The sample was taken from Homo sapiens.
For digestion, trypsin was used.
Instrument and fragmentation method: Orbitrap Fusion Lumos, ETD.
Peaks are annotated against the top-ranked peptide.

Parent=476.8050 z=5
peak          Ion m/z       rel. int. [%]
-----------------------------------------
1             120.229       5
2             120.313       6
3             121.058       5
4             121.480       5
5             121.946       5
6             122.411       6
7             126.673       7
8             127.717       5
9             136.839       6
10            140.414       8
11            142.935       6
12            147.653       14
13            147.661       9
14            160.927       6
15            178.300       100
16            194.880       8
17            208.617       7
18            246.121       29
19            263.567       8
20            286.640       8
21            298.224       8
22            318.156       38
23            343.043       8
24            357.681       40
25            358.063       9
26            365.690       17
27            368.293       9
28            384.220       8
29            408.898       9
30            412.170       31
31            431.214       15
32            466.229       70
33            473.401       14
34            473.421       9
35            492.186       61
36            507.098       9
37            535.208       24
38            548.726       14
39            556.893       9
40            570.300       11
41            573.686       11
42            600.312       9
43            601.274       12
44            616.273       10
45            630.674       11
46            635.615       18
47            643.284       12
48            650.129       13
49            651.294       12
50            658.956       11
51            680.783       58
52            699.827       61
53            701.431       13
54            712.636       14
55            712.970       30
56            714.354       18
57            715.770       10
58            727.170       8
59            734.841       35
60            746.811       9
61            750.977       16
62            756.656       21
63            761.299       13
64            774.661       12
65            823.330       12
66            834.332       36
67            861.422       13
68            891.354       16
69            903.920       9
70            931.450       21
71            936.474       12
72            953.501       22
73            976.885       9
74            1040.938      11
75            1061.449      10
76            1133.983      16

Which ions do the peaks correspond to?
246.121 [z2]; 318.156 [c2]; 357.681 [z6++]; 412.170 [c6++]; 431.214 [z7++]; 492.186 [c7++]; 535.208 [c4]; 548.726 [c8++]; 600.312 [z5]; 616.273 [z14+++]; 643.284 [z10++]; 680.783 [c10++]; 699.827 [z11++]; 712.636 [c16+++]; 712.970 [c16+++ isotope]; 714.354 [z6]; 750.977 [c17+++]; 823.330 [c6]; 834.332 [c12++]; 861.422 [z7]; 891.354 [c13++]

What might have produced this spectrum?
{"HYC[Carbamidomethyl]GKC[Carbamidomethyl]C[Carbamidomethyl]LTYC[Carbamidomethyl]FNKPEDK": "firm"}

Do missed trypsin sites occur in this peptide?
1 skipped, after K5.